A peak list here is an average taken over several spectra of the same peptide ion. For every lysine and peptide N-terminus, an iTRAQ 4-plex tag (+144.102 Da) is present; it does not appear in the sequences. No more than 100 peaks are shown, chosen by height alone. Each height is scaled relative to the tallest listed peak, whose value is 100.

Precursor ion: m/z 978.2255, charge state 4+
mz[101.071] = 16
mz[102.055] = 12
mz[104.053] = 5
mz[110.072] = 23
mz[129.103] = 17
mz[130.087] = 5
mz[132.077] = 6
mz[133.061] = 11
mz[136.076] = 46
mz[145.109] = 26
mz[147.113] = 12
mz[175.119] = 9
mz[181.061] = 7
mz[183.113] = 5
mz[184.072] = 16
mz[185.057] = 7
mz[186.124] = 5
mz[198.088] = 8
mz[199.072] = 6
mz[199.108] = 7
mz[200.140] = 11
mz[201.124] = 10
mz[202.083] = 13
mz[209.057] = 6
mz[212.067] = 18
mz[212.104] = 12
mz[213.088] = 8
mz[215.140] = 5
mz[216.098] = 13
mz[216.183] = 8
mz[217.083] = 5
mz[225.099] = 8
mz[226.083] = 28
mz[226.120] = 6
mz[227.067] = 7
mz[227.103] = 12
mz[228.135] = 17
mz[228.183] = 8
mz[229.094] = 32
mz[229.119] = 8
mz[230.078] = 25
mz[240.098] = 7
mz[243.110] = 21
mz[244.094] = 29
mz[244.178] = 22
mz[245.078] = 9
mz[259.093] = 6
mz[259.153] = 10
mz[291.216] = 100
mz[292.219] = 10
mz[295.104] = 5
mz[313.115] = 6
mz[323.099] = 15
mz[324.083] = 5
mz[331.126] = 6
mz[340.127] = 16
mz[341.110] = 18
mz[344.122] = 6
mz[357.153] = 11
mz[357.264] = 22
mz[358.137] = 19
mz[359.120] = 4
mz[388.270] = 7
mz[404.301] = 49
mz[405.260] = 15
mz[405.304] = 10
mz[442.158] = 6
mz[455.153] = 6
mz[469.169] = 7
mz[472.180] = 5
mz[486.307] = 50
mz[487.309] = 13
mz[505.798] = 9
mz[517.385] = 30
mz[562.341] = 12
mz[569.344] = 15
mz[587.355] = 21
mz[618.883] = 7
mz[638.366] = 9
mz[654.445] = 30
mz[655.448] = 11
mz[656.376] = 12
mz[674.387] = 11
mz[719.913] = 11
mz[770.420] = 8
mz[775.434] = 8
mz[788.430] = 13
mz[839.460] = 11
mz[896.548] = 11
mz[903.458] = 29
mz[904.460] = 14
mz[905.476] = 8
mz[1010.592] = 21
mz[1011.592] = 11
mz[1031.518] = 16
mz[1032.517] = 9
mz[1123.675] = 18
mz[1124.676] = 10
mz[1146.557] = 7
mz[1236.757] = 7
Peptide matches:
1. VIETSNDQNQNNQNDQNDQQSDILNNQHLLK (prob. 99%)
PTMs: only the fixed ones; Molecular formula: C153[13C]6H257N51[15N]2O62; Share of listed intensity explained: 69%; Cleavages seen: 17 of 30; Order not shown by the fragments: N9-Q20, S21-D22, N26-Q27
Fragment ions: imm(Q) = 101.07, imm(E) = 102.06, imm(H) = 110.07, intact tag = 145.11, SN-H2O internal = 184.07, QS-H2O internal = 198.09, LN-CO internal = 200.14, DI-CO internal = 201.12, SN internal = 202.08, QS internal = 216.10, a1 = 216.18, LN internal = 228.14, NN internal = 229.09, DI internal = 229.12, ND internal = 230.08, QN internal = 243.11, DQ internal = 244.09, b1 = 244.18, y1 = 291.22, y1 isotope = 292.22, QSD-H2O internal = 313.12, QSD internal = 331.13, NQN internal = 357.15, b2 = 357.26, NDQ internal = 358.14, y2 = 404.30, y2 isotope = 405.30, NDQN internal = 472.18, b3 = 486.31, b3 isotope = 487.31, y7^2 = 505.80, y3 = 517.39, y8^2 = 562.34, b4-H2O = 569.34, b4 = 587.36, y9^2 = 618.88, y4 = 654.45, y4 isotope = 655.45, b5-H2O = 656.38, b5 = 674.39, y11^2 = 719.91, b6-H2O = 770.42, y12-NH3^2 = 775.43, b6 = 788.43, y13-NH3^2 = 839.46, y6 = 896.55, b7 = 903.46, b7 isotope = 904.46, b7 2nd isotope = 905.48, y7 = 1010.59, y7 isotope = 1011.59, b8 = 1031.52, b8 isotope = 1032.52, y8 = 1123.68, y8 isotope = 1124.68, y9 = 1236.76

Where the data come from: organism=Plasmodium falciparum. Tandem mass spectra were obtained by HCD.